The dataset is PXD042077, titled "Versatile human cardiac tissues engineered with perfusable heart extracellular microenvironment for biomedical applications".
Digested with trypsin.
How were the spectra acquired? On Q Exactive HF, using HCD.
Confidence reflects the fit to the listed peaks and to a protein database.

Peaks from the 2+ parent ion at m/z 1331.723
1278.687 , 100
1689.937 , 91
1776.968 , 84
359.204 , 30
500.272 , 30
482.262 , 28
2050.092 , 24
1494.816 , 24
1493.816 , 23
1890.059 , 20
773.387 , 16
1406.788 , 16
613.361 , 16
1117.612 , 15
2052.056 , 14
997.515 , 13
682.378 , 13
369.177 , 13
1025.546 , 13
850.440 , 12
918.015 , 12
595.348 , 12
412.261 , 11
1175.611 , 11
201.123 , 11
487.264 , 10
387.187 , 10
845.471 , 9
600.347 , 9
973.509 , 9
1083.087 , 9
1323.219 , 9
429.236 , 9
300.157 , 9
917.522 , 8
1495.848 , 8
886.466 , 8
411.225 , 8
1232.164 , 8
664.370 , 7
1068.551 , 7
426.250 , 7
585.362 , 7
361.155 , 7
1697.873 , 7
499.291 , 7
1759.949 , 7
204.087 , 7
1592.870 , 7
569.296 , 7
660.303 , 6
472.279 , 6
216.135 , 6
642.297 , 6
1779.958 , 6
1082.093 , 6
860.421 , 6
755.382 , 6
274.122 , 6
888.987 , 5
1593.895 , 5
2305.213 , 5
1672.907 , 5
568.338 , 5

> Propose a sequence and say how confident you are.
SLLDALC[Carbamidomethyl]ISPVSKPLAFSYLQPSR, probability 0.99

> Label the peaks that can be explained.
b2 = 201.123 | int(SK) = 216.135 | int(LC[Carbamidomethyl]) = 274.122 | int(LDA) = 300.157 | y3 = 359.204 | int(C[Carbamidomethyl]IS) = 361.155 | b4-H2O = 411.225 | b4 = 429.236 | a5 = 472.279 | b5-H2O = 482.262 | y4 = 487.264 | b5 = 500.272 | a6 = 585.362 | b6-H2O = 595.348 | y5 = 600.347 | b6 = 613.361 | b7-H2O = 755.382 | b7 = 773.387 | y15++ = 845.471 | y7 = 850.440 | b8 = 886.466 | y16++ = 888.987 | b9 = 973.509 | y8 = 997.515 | y18++ = 1025.546 | y9 = 1068.551 | y19++ = 1082.093 | y20++ = 1117.612 | y11 = 1278.687 | p-NH3++ = 1323.219 | y12 = 1406.788 | y13 = 1493.816 | y13 isotope = 1494.816 | y14 = 1592.870 | y15-NH3 = 1672.907 | y15 = 1689.937 | y16-NH3 = 1759.949 | y16 = 1776.968 | y17 = 1890.059 | y18 = 2050.092

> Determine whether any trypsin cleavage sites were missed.
It has none.